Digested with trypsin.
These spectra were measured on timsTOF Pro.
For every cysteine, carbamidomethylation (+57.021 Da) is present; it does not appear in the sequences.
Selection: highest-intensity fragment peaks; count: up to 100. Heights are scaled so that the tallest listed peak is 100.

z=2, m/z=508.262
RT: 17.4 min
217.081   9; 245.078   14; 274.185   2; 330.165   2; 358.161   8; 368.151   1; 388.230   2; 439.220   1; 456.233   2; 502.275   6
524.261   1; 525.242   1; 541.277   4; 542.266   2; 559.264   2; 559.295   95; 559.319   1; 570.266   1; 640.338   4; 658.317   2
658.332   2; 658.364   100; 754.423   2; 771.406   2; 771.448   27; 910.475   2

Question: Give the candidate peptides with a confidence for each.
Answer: {"DEIVGNNVR": "99%"}

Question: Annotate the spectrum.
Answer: 658.364 y6; 559.295 y5; 771.448 y7; 245.078 b2; 217.081 a2; 358.161 b3; 502.275 y4; 388.230 y3; 274.185 y2; 330.165 a3; 754.423 y7-NH3; 542.266 y5-NH3; 439.220 b4-H2O

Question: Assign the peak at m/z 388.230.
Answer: m/z 388.230, ion y3, the last 3 residues (NVR), charge 1+.

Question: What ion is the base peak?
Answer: The identity of the m/z 658.364 peak is y6: the last 6 residues (VGNNVR), charge 1+.

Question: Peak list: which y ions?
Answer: y2, y3, y4, y5, y6 and y7.

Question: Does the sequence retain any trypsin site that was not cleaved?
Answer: Missed sites: 0.